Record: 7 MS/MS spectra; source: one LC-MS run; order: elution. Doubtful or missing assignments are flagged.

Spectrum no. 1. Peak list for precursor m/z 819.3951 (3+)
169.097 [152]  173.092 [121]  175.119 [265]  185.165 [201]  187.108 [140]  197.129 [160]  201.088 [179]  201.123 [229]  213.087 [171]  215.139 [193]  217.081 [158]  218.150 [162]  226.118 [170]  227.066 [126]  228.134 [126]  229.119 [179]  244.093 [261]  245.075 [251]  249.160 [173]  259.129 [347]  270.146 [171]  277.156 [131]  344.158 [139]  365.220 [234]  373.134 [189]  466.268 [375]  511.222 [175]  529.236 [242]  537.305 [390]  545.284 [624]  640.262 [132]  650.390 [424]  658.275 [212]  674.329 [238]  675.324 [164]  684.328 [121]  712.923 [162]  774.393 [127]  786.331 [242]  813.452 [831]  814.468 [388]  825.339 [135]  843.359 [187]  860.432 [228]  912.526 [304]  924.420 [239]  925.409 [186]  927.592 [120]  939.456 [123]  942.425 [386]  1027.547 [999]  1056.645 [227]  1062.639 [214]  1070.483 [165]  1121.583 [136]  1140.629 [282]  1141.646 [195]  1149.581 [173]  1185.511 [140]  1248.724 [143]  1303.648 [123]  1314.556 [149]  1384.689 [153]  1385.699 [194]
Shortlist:
1. TGGGAGQEQGVQDEIDVYLATFAK selected as M+2 - confident, 98%
Monoisotopic mass: 2453.1710 Da
Residues whose order the peaks leave open: T1-A5, G6-Q7, A23-K24
Fragment assignments:
169.097 [152](none)  173.092 [121](int AT)  175.119 [265](none)  185.165 [201](none)  187.108 [140](none)  197.129 [160](none)  201.088 [179](none)  201.123 [229](y2-NH3)  213.087 [171](none)  215.139 [193](none)  217.081 [158](int DE-CO)  218.150 [162](y2)  226.118 [170](none)  227.066 [126](int DE-H2O)  228.134 [126](int VQ)  229.119 [179](int ID)  244.093 [261](int QD)  245.075 [251](int DE)  249.160 [173](int YL-CO)  259.129 [347](none)  270.146 [171](none)  277.156 [131](int YL)  344.158 [139](b5)  365.220 [234](y3)  373.134 [189](int QDE)  466.268 [375](y4)  511.222 [175](b7-H2O)  529.236 [242](b7)  537.305 [390](y5)  545.284 [624](none)  640.262 [132](b8-H2O)  650.390 [424](y6)  658.275 [212](b8)  674.329 [238](none)  675.324 [164](none)  684.328 [121](y12-NH3^2)  712.923 [162](none)  774.393 [127](none)  786.331 [242](b9)  813.452 [831](y7)  814.468 [388](none)  825.339 [135](b10-H2O)  843.359 [187](b10)  860.432 [228](none)  912.526 [304](y8)  924.420 [239](b11-H2O)  925.409 [186](b11-NH3)  927.592 [120](none)  939.456 [123](none)  942.425 [386](b11)  1027.547 [999](y9)  1056.645 [227](none)  1062.639 [214](none)  1070.483 [165](b12)  1121.583 [136](none)  1140.629 [282](y10)  1141.646 [195](none)  1149.581 [173](none)  1185.511 [140](b13)  1248.724 [143](none)  1303.648 [123](none)  1314.556 [149](b14)  1384.689 [153](y12)  1385.699 [194](y12 M+1)

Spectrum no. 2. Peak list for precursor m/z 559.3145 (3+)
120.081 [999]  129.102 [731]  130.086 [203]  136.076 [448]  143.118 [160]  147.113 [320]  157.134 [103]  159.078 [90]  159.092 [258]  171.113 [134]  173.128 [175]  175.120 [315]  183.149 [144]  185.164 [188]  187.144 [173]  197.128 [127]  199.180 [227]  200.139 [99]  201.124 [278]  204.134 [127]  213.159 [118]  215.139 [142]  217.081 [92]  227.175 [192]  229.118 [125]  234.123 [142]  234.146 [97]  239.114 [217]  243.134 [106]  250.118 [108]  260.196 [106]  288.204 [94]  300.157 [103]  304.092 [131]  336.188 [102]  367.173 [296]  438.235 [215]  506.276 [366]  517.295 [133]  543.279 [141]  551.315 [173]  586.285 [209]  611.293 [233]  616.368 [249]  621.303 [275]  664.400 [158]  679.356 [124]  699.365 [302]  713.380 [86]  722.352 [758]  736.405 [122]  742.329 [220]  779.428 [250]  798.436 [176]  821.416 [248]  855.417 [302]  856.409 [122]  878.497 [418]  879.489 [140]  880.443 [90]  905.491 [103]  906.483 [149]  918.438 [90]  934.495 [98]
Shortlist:
1. LKNDN(+0.98)LVVDLLGFSK - possible, 60%
2. LKN(+0.98)DNLVVDLLGFSK - unlikely, 35%
Positional isomers that this scan does not fully resolve.
Fragment assignments for the leading candidate:
120.081 [999](immonium F)  129.102 [731](y1-H2O)  130.086 [203](y1-NH3)  136.076 [448](none)  143.118 [160](none)  147.113 [320](y1)  157.134 [103](none)  159.078 [90](none)  159.092 [258](none)  171.113 [134](none)  173.128 [175](none)  175.120 [315](none)  183.149 [144](none)  185.164 [188](none)  187.144 [173](none)  197.128 [127](none)  199.180 [227](none)  200.139 [99](none)  201.124 [278](none)  204.134 [127](none)  213.159 [118](none)  215.139 [142](none)  217.081 [92](none)  227.175 [192](none)  229.118 [125](none)  234.123 [142](none)  234.146 [97](y2)  239.114 [217](none)  243.134 [106](none)  250.118 [108](none)  260.196 [106](none)  288.204 [94](none)  300.157 [103](none)  304.092 [131](none)  336.188 [102](none)  367.173 [296](none)  438.235 [215](y4)  506.276 [366](none)  517.295 [133](none)  543.279 [141](none)  551.315 [173](y5)  586.285 [209](b5)  611.293 [233](none)  616.368 [249](none)  621.303 [275](none)  664.400 [158](y6)  679.356 [124](none)  699.365 [302](b6)  713.380 [86](b13-NH3^2)  722.352 [758](none)  736.405 [122](none)  742.329 [220](none)  779.428 [250](y7)  798.436 [176](b7)  821.416 [248](none)  855.417 [302](none)  856.409 [122](none)  878.497 [418](y8)  879.489 [140](b8-H2O)  880.443 [90](none)  905.491 [103](none)  906.483 [149](none)  918.438 [90](none)  934.495 [98](none)

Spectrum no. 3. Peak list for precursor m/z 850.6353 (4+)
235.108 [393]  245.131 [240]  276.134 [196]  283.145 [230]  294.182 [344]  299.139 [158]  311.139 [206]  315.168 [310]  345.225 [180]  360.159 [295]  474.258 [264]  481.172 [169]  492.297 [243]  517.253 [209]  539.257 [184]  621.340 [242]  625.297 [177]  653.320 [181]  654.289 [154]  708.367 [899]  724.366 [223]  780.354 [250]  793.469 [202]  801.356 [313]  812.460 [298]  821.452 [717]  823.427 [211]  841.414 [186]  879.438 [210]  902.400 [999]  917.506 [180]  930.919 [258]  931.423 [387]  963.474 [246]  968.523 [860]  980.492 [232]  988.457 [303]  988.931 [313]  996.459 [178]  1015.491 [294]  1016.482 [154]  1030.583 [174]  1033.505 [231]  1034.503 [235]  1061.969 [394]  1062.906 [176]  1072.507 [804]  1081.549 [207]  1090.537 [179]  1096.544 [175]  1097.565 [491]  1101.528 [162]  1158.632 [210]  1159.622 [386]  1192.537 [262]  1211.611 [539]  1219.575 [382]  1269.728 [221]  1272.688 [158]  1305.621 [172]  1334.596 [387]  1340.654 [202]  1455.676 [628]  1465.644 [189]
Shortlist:
1. TNVFYVFQNYFDYNYDINDNHRFDFK selected as M+1 - likely, 80%
2. TNVFYVFQN(+0.98)YFDYNYDINDNHRFDFK - unlikely, 5%
Either deamidation, or the instrument picked a heavier isotope.
Fragment assignments for the leading candidate:
235.108 [393](none)  245.131 [240](none)  276.134 [196](none)  283.145 [230](none)  294.182 [344](y2)  299.139 [158](none)  311.139 [206](none)  315.168 [310](b3)  345.225 [180](none)  360.159 [295](none)  474.258 [264](none)  481.172 [169](none)  492.297 [243](none)  517.253 [209](none)  539.257 [184](y4-NH3)  621.340 [242](none)  625.297 [177](b5)  653.320 [181](y10^2)  654.289 [154](none)  708.367 [899](none)  724.366 [223](b6)  780.354 [250](none)  793.469 [202](none)  801.356 [313](none)  812.460 [298](none)  821.452 [717](none)  823.427 [211](none)  841.414 [186](none)  879.438 [210](none)  902.400 [999](none)  917.506 [180](none)  930.919 [258](y14^2)  931.423 [387](y14^2 M+1)  963.474 [246](y7)  968.523 [860](none)  980.492 [232](none)  988.457 [303](none)  988.931 [313](none)  996.459 [178](none)  1015.491 [294](none)  1016.482 [154](none)  1030.583 [174](none)  1033.505 [231](none)  1034.503 [235](none)  1061.969 [394](y16^2)  1062.906 [176](none)  1072.507 [804](none)  1081.549 [207](none)  1090.537 [179](none)  1096.544 [175](none)  1097.565 [491](none)  1101.528 [162](none)  1158.632 [210](none)  1159.622 [386](none)  1192.537 [262](y9)  1211.611 [539](none)  1219.575 [382](none)  1269.728 [221](none)  1272.688 [158](none)  1305.621 [172](y10)  1334.596 [387](none)  1340.654 [202](none)  1455.676 [628](none)  1465.644 [189](none)

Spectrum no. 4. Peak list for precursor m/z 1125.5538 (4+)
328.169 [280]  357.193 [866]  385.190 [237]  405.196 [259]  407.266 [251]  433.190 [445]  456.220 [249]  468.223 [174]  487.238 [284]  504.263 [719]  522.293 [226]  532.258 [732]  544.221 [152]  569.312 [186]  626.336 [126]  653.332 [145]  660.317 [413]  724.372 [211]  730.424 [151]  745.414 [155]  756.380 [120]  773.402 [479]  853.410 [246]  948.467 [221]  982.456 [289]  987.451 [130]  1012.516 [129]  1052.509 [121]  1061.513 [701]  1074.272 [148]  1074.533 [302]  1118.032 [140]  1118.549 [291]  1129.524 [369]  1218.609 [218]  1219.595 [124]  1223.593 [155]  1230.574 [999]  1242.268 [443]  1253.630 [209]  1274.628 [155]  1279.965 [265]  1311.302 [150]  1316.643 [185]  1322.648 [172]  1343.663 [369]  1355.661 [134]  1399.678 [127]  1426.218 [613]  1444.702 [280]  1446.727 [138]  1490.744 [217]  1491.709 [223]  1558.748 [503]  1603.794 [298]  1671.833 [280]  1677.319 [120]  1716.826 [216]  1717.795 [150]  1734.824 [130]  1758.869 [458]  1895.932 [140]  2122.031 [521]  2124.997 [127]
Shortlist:
1. FGPMVQIGTVDDEEKPTFASLLPEHSLNTITFEEAMDLFK selected as M+2 - confident, 99%
Monoisotopic mass: 4496.1808 Da
Residues whose order the peaks leave open: F1-M4, G8-K15, P16-F18, A19-L22, P23-E24, L38-K40
Fragment assignments:
328.169 [280](int PMV)  357.193 [866](none)  385.190 [237](int GPMV)  405.196 [259](a4)  407.266 [251](y3)  433.190 [445](b4)  456.220 [249](none)  468.223 [174](none)  487.238 [284](none)  504.263 [719](a5)  522.293 [226](y4)  532.258 [732](b5)  544.221 [152](none)  569.312 [186](int PMVQI)  626.336 [126](int PMVQIG)  653.332 [145](y5)  660.317 [413](b6)  724.372 [211](y6)  730.424 [151](none)  745.414 [155](none)  756.380 [120](b7-NH3)  773.402 [479](b7)  853.410 [246](y7)  948.467 [221](y16^2)  982.456 [289](y8)  987.451 [130](none)  1012.516 [129](none)  1052.509 [121](y18-H2O^2)  1061.513 [701](y18^2)  1074.272 [148](none)  1074.533 [302](none)  1118.032 [140](none)  1118.549 [291](none)  1129.524 [369](y9)  1218.609 [218](none)  1219.595 [124](none)  1223.593 [155](none)  1230.574 [999](y10)  1242.268 [443](y33^3)  1253.630 [209](y22^2)  1274.628 [155](none)  1279.965 [265](y34^3)  1311.302 [150](none)  1316.643 [185](none)  1322.648 [172](y35^3)  1343.663 [369](y11)  1355.661 [134](y36^3)  1399.678 [127](none)  1426.218 [613](y25^2)  1444.702 [280](y12)  1446.727 [138](none)  1490.744 [217](none)  1491.709 [223](none)  1558.748 [503](y13)  1603.794 [298](none)  1671.833 [280](y14)  1677.319 [120](none)  1716.826 [216](none)  1717.795 [150](none)  1734.824 [130](none)  1758.869 [458](y15)  1895.932 [140](y16)  2122.031 [521](y18)  2124.997 [127](none)

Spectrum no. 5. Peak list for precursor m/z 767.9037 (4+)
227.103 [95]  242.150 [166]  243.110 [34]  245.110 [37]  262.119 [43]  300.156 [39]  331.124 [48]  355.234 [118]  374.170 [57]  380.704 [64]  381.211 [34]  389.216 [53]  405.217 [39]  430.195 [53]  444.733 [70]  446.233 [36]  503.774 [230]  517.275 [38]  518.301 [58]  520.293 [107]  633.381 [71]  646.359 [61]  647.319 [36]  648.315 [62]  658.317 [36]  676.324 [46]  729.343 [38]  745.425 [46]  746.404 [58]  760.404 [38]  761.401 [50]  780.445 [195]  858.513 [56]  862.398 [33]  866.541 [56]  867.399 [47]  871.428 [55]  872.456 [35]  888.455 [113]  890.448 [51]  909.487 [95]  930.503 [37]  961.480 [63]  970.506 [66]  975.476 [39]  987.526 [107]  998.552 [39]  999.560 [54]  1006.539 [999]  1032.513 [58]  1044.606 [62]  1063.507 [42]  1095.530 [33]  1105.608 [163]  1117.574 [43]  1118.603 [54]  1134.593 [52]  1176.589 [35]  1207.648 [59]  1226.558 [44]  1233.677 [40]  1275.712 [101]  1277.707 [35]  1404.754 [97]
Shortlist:
1. IQLYQNQVFVTDNVEGIVPEFLTMLR selected as M+2 - likely, 65%
2. IQLYQNQVFVTDN(+0.98)VEGIVPEFLTMLR selected as M+1 - unlikely, 35%
Either deamidation, or the instrument picked a heavier isotope.
Fragment assignments for the leading candidate:
227.103 [95](int PE)  242.150 [166](b2)  243.110 [34](int QN)  245.110 [37](none)  262.119 [43](none)  300.156 [39](int EGI)  331.124 [48](int TDN)  355.234 [118](b3)  374.170 [57](int PEF)  380.704 [64](none)  381.211 [34](none)  389.216 [53](none)  405.217 [39](int QLY)  430.195 [53](int VTDN)  444.733 [70](none)  446.233 [36](none)  503.774 [230](y8^2)  517.275 [38](none)  518.301 [58](b4)  520.293 [107](y4)  633.381 [71](y5)  646.359 [61](b5)  647.319 [36](none)  648.315 [62](none)  658.317 [36](none)  676.324 [46](none)  729.343 [38](none)  745.425 [46](none)  746.404 [58](none)  760.404 [38](b6)  761.401 [50](b6 M+1)  780.445 [195](y6)  858.513 [56](none)  862.398 [33](none)  866.541 [56](none)  867.399 [47](none)  871.428 [55](b7-NH3)  872.456 [35](none)  888.455 [113](b7)  890.448 [51](none)  909.487 [95](y7)  930.503 [37](none)  961.480 [63](none)  970.506 [66](b8-NH3)  975.476 [39](none)  987.526 [107](b8)  998.552 [39](none)  999.560 [54](none)  1006.539 [999](y8)  1032.513 [58](none)  1044.606 [62](none)  1063.507 [42](none)  1095.530 [33](none)  1105.608 [163](y9)  1117.574 [43](b9-NH3)  1118.603 [54](none)  1134.593 [52](b9)  1176.589 [35](none)  1207.648 [59](none)  1226.558 [44](none)  1233.677 [40](b10)  1275.712 [101](y11)  1277.707 [35](none)  1404.754 [97](y12)

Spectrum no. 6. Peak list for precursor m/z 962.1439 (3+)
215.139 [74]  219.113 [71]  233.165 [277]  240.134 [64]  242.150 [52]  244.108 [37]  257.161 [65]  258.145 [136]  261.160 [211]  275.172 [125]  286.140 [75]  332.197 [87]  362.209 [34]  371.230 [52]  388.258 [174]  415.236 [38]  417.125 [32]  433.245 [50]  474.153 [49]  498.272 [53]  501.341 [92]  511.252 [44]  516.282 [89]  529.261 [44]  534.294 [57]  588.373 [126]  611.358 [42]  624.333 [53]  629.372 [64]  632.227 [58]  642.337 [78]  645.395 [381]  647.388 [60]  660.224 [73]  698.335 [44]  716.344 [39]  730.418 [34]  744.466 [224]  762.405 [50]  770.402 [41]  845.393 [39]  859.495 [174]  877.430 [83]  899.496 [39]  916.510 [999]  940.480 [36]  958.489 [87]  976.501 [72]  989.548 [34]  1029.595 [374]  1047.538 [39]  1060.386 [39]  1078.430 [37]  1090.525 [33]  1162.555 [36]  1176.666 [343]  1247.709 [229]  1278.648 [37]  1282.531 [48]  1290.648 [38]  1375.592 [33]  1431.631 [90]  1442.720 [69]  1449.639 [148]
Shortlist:
1. FIATTIDDVADDDGWAFLGDVGSLLQK selected as M+2 - confident, 99%
Monoisotopic mass: 2881.4022 Da
Residues whose order the peaks leave open: F1-I2, I6-D7, D12-G14, Q26-K27
Fragment assignments:
215.139 [74](int TI)  219.113 [71](int AF)  233.165 [277](a2)  240.134 [64](none)  242.150 [52](int LQ)  244.108 [37](int GW)  257.161 [65](y2-H2O)  258.145 [136](y2-NH3)  261.160 [211](b2)  275.172 [125](y2)  286.140 [75](int DVA)  332.197 [87](b3)  362.209 [34](none)  371.230 [52](y3-NH3)  388.258 [174](y3)  415.236 [38](b4-H2O)  417.125 [32](int ADDD)  433.245 [50](b4)  474.153 [49](none)  498.272 [53](none)  501.341 [92](y4)  511.252 [44](none)  516.282 [89](b5-H2O)  529.261 [44](none)  534.294 [57](b5)  588.373 [126](y5)  611.358 [42](none)  624.333 [53](none)  629.372 [64](b6-H2O)  632.227 [58](none)  642.337 [78](none)  645.395 [381](y6)  647.388 [60](none)  660.224 [73](none)  698.335 [44](none)  716.344 [39](none)  730.418 [34](none)  744.466 [224](y7)  762.405 [50](b7)  770.402 [41](none)  845.393 [39](none)  859.495 [174](y8)  877.430 [83](b8)  899.496 [39](none)  916.510 [999](y9)  940.480 [36](none)  958.489 [87](b9-H2O)  976.501 [72](b9)  989.548 [34](none)  1029.595 [374](y10)  1047.538 [39](b10)  1060.386 [39](none)  1078.430 [37](none)  1090.525 [33](none)  1162.555 [36](b11)  1176.666 [343](y11)  1247.709 [229](y12)  1278.648 [37](none)  1282.531 [48](none)  1290.648 [38](none)  1375.592 [33](none)  1431.631 [90](b14-H2O)  1442.720 [69](none)  1449.639 [148](b14)

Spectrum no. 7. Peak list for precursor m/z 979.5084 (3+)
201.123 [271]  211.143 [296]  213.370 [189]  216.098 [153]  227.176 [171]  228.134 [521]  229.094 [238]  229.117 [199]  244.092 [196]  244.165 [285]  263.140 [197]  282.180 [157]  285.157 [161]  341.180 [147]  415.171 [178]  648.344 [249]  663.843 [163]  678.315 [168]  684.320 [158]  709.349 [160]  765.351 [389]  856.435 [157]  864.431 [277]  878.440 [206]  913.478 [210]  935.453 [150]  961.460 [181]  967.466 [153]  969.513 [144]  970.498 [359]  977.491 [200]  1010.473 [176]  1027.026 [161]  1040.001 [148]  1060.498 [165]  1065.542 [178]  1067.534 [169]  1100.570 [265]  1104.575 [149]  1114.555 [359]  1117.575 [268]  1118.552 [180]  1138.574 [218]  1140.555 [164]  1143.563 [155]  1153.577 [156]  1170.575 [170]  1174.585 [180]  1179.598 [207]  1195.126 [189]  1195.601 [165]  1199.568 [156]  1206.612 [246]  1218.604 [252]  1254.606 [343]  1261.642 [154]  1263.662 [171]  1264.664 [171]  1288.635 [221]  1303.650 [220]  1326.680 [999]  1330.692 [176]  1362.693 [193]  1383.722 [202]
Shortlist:
1. NITSYGVFIDLGGVDGLVHITDLSWSR selected as M+2 - probable, 90%
Monoisotopic mass: 2933.4923 Da
Residues whose order the peaks leave open: N1-I2, S4-V7, D10-L11, G12-D15, G16-V18, T21-D22, L23-R27
Fragment assignments:
201.123 [271](none)  211.143 [296](none)  213.370 [189](none)  216.098 [153](none)  227.176 [171](none)  228.134 [521](b2)  229.094 [238](none)  229.117 [199](none)  244.092 [196](none)  244.165 [285](none)  263.140 [197](none)  282.180 [157](none)  285.157 [161](none)  341.180 [147](none)  415.171 [178](none)  648.344 [249](y5)  663.843 [163](none)  678.315 [168](none)  684.320 [158](none)  709.349 [160](none)  765.351 [389](none)  856.435 [157](y16^2)  864.431 [277](y7)  878.440 [206](none)  913.478 [210](none)  935.453 [150](none)  961.460 [181](none)  967.466 [153](none)  969.513 [144](none)  970.498 [359](y18^2)  977.491 [200](y8)  1010.473 [176](none)  1027.026 [161](y19^2)  1040.001 [148](none)  1060.498 [165](none)  1065.542 [178](none)  1067.534 [169](none)  1100.570 [265](y20^2)  1104.575 [149](none)  1114.555 [359](y9)  1117.575 [268](none)  1118.552 [180](none)  1138.574 [218](none)  1140.555 [164](none)  1143.563 [155](none)  1153.577 [156](none)  1170.575 [170](none)  1174.585 [180](none)  1179.598 [207](none)  1195.126 [189](none)  1195.601 [165](y10-H2O)  1199.568 [156](none)  1206.612 [246](b11-NH3)  1218.604 [252](none)  1254.606 [343](none)  1261.642 [154](none)  1263.662 [171](none)  1264.664 [171](none)  1288.635 [221](none)  1303.650 [220](y24^2)  1326.680 [999](none)  1330.692 [176](none)  1362.693 [193](none)  1383.722 [202](y12)

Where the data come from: The sample analysed here came from Maribacter sp. MAR_2009_72. Cells pelleted, bead-beating lysis, short SDS-PAGE run, in-gel trypsin digestion, C18 desalting; EASY-nLC 1200 with self-packed C18 column, 85 min gradient, Q Exactive HF data-dependent top 15 acquisition, label-free quantification. The sample: strain: MAR_2009_72 (DSM 29384); material: cells; medium: HaHa_100V with 0.3 g/L casamino acids; treatment: galactose; dose: 2 g/L; time: harvest at OD600 0.25. Cleavage enzyme: trypsin. Acquisition details: instrument Q Exactive HF, fragmentation HCD.